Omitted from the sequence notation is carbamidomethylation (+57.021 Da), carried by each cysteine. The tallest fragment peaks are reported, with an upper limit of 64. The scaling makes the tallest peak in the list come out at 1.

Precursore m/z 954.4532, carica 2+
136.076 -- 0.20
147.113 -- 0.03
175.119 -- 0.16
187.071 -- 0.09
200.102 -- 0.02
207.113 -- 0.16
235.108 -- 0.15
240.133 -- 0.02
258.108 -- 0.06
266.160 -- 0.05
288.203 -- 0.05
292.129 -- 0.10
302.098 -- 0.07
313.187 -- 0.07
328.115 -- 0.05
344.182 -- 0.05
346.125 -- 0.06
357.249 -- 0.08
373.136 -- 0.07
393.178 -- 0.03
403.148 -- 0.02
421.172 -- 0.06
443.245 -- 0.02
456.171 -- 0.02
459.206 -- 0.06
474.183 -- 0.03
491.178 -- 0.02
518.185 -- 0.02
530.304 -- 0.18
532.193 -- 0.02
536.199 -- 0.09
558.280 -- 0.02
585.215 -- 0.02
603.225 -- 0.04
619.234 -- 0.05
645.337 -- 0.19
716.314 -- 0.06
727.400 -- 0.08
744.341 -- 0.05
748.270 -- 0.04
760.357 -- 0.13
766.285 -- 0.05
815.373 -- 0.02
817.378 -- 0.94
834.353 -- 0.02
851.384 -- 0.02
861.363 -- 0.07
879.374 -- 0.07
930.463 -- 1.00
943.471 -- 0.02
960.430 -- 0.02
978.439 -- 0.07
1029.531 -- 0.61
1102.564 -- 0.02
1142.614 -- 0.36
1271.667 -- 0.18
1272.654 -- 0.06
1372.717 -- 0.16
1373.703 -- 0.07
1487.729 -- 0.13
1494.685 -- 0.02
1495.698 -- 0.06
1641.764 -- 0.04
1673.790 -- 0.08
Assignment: YAGEDTELVLGDDNQIR
Est. probability: 99%
PTMs: none
Elemental formula: C80H126N22O32
Monoisotopic mass: 1906.8908 Da
Share of listed intensity explained: 84%
Backbone bonds with an ion: 14 of 16
Precursor neutral mass: 1906.892 Da
Explained peaks:
136.076,immonium Y
175.119,y1
187.071,int(GE)
207.113,a2
235.108,b2
258.108,int(AGE)
288.203,y2
292.129,b3
302.098,int(GED)
328.115,int(EDT-H2O)
344.182,int(TEL)
346.125,int(EDT)
373.136,int(AGED)
393.178,a4
403.148,int(GEDT)
421.172,b4
459.206,int(DTEL)
518.185,b5-H2O
530.304,y4
536.199,b5
619.234,b6-H2O
645.337,y5
760.357,y6
766.285,b7
817.378,y7
861.363,b8-H2O
879.374,b8
930.463,y8
960.430,b9-H2O
978.439,b9
1029.531,y9
1142.614,y10
1271.667,y11
1372.717,y12
1487.729,y13
1673.790,y15

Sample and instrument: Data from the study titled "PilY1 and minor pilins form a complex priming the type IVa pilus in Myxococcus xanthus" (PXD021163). Species: Myxococcus xanthus DK 1622. Sample details: strain: DK1622 derivative. The enzyme used for digestion was trypsin. Recorded on Q Exactive.